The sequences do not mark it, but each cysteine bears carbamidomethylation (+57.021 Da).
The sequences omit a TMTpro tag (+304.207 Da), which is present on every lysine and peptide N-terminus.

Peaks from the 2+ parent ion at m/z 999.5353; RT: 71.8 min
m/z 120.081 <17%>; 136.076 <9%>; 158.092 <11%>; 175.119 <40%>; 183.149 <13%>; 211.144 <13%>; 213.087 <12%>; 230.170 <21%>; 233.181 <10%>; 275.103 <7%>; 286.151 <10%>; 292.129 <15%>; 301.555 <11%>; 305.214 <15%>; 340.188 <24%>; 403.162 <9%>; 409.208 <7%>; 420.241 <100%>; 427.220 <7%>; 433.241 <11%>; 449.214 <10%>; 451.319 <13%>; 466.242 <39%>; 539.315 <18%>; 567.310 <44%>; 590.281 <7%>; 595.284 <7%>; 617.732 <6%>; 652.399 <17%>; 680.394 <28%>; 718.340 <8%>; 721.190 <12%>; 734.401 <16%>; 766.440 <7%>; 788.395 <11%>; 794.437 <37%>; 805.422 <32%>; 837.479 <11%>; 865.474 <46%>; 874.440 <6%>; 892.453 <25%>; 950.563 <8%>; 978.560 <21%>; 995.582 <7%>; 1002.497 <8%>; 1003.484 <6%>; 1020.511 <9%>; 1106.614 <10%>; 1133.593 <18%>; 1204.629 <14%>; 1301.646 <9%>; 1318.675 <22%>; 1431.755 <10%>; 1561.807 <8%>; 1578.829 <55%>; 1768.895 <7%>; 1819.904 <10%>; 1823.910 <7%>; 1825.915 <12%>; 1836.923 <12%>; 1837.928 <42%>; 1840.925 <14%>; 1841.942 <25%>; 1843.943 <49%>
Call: DFLNALQSPIEYQR (prob. 0.99)
Modified residues: only the fixed ones; Formula: C84[13C]7H141N21[15N]2O27; Precursor error: +0.9 ppm; Explained intensity: 71%; Backbone bonds with an ion: 11 of 13; Neutral mass: 1997.056 Da
Fragment ions:
- 120.081: imm(F)
- 136.076: imm(Y)
- 158.092: y1-17
- 175.119: y1
- 183.149: internal PI-28
- 211.144: internal PI
- 286.151: y2-17
- 292.129: internal YQ
- 305.214: whole tag
- 340.188: internal PIE
- 420.241: b1
- 427.220: internal SPIE
- 449.214: y3-17
- 466.242: y3
- 539.315: a2
- 567.310: b2
- 595.284: y4
- 652.399: a3
- 680.394: b3
- 766.440: a4
- 788.395: y6-17
- 794.437: b4
- 805.422: y6
- 837.479: a5
- 865.474: b5
- 874.440: y7-18
- 892.453: y7
- 950.563: a6
- 978.560: b6
- 1002.497: y8-18
- 1003.484: y8-17
- 1020.511: y8
- 1106.614: b7
- 1133.593: y9
- 1204.629: y10
- 1301.646: y11-17
- 1318.675: y11
- 1431.755: y12
- 1561.807: y13-17
- 1578.829: y13

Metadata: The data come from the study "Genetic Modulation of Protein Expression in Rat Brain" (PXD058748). Sample origin: Rattus norvegicus. Sample details: material: whole brain. Peptides were generated by digestion with trypsin. Measured on Orbitrap Fusion (HCD).